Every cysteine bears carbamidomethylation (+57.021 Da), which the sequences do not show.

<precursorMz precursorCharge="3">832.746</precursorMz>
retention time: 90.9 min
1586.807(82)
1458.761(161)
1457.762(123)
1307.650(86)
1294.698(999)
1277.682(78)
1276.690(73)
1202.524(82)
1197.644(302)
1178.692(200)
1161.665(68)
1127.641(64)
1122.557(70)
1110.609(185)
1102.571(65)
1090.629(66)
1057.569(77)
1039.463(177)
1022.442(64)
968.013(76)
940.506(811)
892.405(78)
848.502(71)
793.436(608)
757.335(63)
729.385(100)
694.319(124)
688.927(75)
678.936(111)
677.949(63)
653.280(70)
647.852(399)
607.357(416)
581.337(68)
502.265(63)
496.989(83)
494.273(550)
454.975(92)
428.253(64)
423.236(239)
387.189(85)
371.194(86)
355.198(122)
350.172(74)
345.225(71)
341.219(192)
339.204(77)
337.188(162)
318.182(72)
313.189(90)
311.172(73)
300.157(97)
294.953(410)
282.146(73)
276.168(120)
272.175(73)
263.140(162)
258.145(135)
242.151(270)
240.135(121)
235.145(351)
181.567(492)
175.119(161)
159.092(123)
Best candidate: VYSSTDSK[Acetyl]EYPSK[Acetyl]FWLAFTR
Estimated confidence: 90%
Mods: acetylation on K8 and acetylation on K13 | Monoisotopic mass: 2495.2009 Da | Intensity explained: 69% | Backbone bonds with an ion: 15 of 19 | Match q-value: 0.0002 | Protein match: Actin-related protein 2/3 complex subunit 3 (ARC18, Q05933) | Taxon: Saccharomyces cerevisiae | Order not shown by the fragments: V1-Y2, S4-D6, S7-K8
Fragment matches: 159.092 (Imm-W), 175.119 (y1), 235.145 (a2), 240.135 (int. SK[Acetyl]-H2O), 258.145 (int. SK[Acetyl]), 263.140 (b2), 276.168 (y2), 282.146 (int. K[Acetyl]E-H2O), 300.157 (int. K[Acetyl]E), 318.182 (int. K[Acetyl]F), 337.188 (int. PSK[Acetyl]-H2O), 350.172 (b3), 355.198 (int. PSK[Acetyl]), 387.189 (int. SK[Acetyl]E), 423.236 (y3), 494.273 (y4), 502.265 (int. PSK[Acetyl]F), 607.357 (y5), 647.852 (y10++), 653.280 (b6), 729.385 (y11++), 793.436 (y6), 892.405 (b8-H2O), 940.506 (y7), 1022.442 (b9-NH3), 1039.463 (b9), 1110.609 (y8), 1197.644 (y9), 1202.524 (b10), 1276.690 (y10-H2O), 1277.682 (y10-NH3), 1294.698 (y10), 1457.762 (y11), 1458.761 (y11 isotope), 1586.807 (y12)

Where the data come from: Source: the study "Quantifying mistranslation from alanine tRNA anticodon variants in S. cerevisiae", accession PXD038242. The sample was sourced from Saccharomyces cerevisiae. Conditions of this sample: material: cells; medium: medium lacking leucine and uracil. The enzyme used for digestion was trypsin. Measured on Orbitrap Eclipse (HCD).